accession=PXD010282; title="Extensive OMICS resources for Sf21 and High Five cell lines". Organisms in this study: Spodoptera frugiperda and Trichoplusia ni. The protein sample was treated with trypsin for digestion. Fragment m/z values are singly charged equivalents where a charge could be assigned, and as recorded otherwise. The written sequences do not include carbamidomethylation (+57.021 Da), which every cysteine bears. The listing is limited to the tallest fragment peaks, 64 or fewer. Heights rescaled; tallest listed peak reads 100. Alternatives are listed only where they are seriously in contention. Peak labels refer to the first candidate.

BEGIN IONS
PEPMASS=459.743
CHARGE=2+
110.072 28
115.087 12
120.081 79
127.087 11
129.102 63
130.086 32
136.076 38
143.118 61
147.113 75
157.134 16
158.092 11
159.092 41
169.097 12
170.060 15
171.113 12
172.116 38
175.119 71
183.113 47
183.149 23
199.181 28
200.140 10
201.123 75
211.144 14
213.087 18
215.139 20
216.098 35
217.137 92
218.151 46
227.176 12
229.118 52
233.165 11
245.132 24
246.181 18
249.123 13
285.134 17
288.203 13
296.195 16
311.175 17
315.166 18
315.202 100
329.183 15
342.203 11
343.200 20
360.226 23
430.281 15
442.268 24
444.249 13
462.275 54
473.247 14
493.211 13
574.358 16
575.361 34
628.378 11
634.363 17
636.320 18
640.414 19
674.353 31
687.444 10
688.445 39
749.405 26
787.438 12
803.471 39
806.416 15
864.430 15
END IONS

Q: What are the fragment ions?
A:
147.113,y1
218.151,y2
315.202,y3
674.353,y6
787.438,y7
245.132,b2
129.102,y1-H2O
130.086,y1-NH3
200.140,y2-H2O
201.123,y2-NH3
217.137,a2

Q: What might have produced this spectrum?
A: MLMLDPAK
Est. probability: 0.98
Other possibilities: none